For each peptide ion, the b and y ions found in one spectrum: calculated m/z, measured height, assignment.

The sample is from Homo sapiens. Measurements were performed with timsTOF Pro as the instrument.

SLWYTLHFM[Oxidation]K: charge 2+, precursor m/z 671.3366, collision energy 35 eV
294.148[98] <y2>
387.203[98] <b3>
441.217[94] <y3>
578.276[78] <y4>
651.314[52] <b5>
691.360[20] <y5>
792.407[92] <y6>
955.471[82] <y7>
1048.525[42] <b8>
1141.550[100] <y8>

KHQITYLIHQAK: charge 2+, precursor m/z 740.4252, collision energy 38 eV
266.161[94] <b2>
346.208[49] <y3>
394.220[63] <b3>
483.267[100] <y4>
507.304[55] <b4>
596.352[49] <y5>
608.352[98] <b5>
709.436[52] <y6>
771.415[59] <b6>
872.499[67] <y7>
884.499[27] <b7>
973.547[45] <y8>
997.583[52] <b8>
1086.631[56] <y9>
1134.642[27] <b9>
1214.689[23] <y10>

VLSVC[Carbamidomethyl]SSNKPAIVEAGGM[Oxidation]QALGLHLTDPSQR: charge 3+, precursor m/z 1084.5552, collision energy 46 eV
300.192[33] <b3>
477.244[21] <y8^2>
487.262[100] <y4>
488.250[13] <b9^2>
533.786[31] <y9^2>
559.291[25] <b5>
562.296[41] <y10^2>
572.295[17] <b11^2>
602.289[27] <y5>
703.337[40] <y6>
816.421[33] <y7>
884.444[46] <y17^2>
948.965[33] <y18^2>
953.480[28] <y8>
972.979[29] <b19^2>
975.493[18] <b9>
1008.498[26] <b20^2>
1065.040[10] <b21^2>
1066.564[25] <y9>
1123.585[19] <y10>
1139.086[33] <y22^2>
1203.134[25] <y23^2>
1218.622[5] <b24^2>
1236.670[12] <y11>
1260.155[12] <y24^2>
1275.164[29] <b25^2>
1303.671[32] <y25^2>
1347.187[11] <y26^2>
1383.202[22] <b27^2>
1427.203[23] <y27^2>
1520.253[6] <y29^2>
1555.815[5] <b15>

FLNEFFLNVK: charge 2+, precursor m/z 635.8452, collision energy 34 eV
246.181[42] <y2>
261.160[25] <b2>
360.224[50] <y3>
375.203[84] <b3>
473.308[55] <y4>
504.245[35] <b4>
620.377[99] <y5>
651.314[21] <b5>
767.445[77] <y6>
798.382[11] <b6>
896.488[61] <y7>
911.466[16] <b7>
1010.531[100] <y8>
1123.615[11] <y9>

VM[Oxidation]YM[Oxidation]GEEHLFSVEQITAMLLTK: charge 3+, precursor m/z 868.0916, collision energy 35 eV
247.111[57] <b2>
248.160[86] <y2>
361.245[72] <y3>
410.174[73] <b3>
474.329[36] <y4>
505.191[76] <b8^2>
509.802[60] <y9^2>
557.210[24] <b4>
561.733[58] <b9^2>
574.323[48] <y10^2>
605.369[10] <y5>
614.231[37] <b5>
623.857[68] <y11^2>
635.268[69] <b10^2>
676.406[100] <y6>
678.784[72] <b11^2>
728.318[55] <b12^2>
740.908[75] <y13^2>
743.274[51] <b6>
777.454[95] <y7>
792.839[12] <b13^2>
797.450[72] <y14^2>
856.868[37] <b14^2>
890.538[44] <y8>
913.410[62] <b15^2>
963.934[25] <b16^2>
995.022[66] <y17^2>
999.453[59] <b17^2>
1009.375[64] <b8>
1018.597[48] <y9>
1023.532[58] <y18^2>
1097.050[41] <y19^2>
1147.639[66] <y10>
1178.582[76] <y20^2>
1228.581[20] <b21^2>
1246.708[24] <y11>
1252.099[56] <y21^2>
1269.528[65] <b10>
1333.740[10] <y12>
1480.808[52] <y13>

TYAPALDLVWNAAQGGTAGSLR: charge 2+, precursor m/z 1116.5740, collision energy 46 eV
265.118[68] <b2>
336.155[53] <b3>
375.235[86] <y3>
503.294[75] <y5>
604.341[37] <y6>
617.329[49] <b6>
718.384[44] <y8>
732.356[22] <b7>
845.440[27] <b8>
846.443[100] <y9>
917.480[11] <y10>
944.509[45] <b9>
1102.560[11] <y12>
1130.588[47] <b10>
1288.639[55] <y13>
1315.668[27] <b12>

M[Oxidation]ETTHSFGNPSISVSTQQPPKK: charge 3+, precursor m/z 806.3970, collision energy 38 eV
275.208[11] <y2>
372.261[41] <y3>
454.184[21] <b8^2>
457.259[26] <y8^2>
469.313[100] <y4>
479.181[5] <b4>
506.793[34] <y9^2>
511.206[30] <b9^2>
550.309[63] <y10^2>
559.732[21] <b10^2>
597.372[21] <y5>
603.248[71] <b11^2>
606.851[21] <y11^2>
616.240[21] <b5>
698.893[25] <y13^2>
703.272[11] <b6>
703.306[32] <b13^2>
725.430[14] <y6>
796.357[20] <b15^2>
826.478[18] <y7>
850.340[10] <b7>
907.361[18] <b8>
913.510[27] <y8>
974.939[22] <b18^2>
1012.579[20] <y9>
1021.404[26] <b9>
1099.611[26] <y10>
1205.489[17] <b11>
1212.695[19] <y11>
1318.573[3] <b12>
1396.779[8] <y13>
1405.605[21] <b13>